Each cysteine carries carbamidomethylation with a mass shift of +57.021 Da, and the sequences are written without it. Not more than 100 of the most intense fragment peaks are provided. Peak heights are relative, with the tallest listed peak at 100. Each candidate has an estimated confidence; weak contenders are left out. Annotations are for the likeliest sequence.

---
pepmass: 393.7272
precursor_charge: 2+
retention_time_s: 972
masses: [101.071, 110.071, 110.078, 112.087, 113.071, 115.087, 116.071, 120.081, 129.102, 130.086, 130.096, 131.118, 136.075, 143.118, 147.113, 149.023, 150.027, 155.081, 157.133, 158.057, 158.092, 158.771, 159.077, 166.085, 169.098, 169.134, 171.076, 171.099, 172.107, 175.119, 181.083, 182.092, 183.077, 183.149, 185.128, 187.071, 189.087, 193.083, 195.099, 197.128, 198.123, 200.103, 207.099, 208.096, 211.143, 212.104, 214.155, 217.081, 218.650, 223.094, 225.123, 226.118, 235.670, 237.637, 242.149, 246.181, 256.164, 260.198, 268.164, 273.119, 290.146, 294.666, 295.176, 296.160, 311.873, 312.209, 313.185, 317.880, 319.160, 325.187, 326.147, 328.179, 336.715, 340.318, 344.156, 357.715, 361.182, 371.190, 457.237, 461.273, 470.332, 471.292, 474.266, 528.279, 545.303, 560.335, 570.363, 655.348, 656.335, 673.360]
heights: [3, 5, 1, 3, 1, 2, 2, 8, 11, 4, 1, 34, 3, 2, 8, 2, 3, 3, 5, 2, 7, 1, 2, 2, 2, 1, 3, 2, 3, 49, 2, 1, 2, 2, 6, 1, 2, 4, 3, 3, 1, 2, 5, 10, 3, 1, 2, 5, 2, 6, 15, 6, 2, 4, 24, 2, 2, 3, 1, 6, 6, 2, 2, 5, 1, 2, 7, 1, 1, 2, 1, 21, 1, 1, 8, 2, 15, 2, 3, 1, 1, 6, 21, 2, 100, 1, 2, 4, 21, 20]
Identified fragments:
ion	m/z
Q immonium	101.071
R-NH3 immonium	112.087
internal AL-CO	157.133
y1-NH3	158.092
internal AD-CO	159.077
internal QA-CO	172.107
y1	175.119
internal AL	185.128
internal AD	187.071
internal QA	200.103
a2	214.155
b2-NH3	225.123
y4++	237.637
b2	242.149
internal ALA	256.164
y2-NH3	273.119
y2	290.146
b3-H2O	295.176
b3-NH3	296.160
b3	313.185
y6-H2O++	328.179
y3-NH3	344.156
y3	361.182
internal ALAD	371.190
y4-NH3	457.237
y4	474.266
y5-NH3	528.279
y5	545.303
y6-H2O	655.348
y6-NH3	656.335
y6	673.360
What it could be:
- IQALADR, 99%
Formula: C33H59N11O11; Mass error: +0.4 ppm; Intensity explained: 65%; Protein's organism: Salmo salar

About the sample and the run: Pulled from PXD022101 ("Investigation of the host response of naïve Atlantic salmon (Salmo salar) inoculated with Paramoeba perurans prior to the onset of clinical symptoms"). In terms of species, the sample is from Salmo salar. Protease: trypsin. Instrument and fragmentation method: Q Exactive, HCD.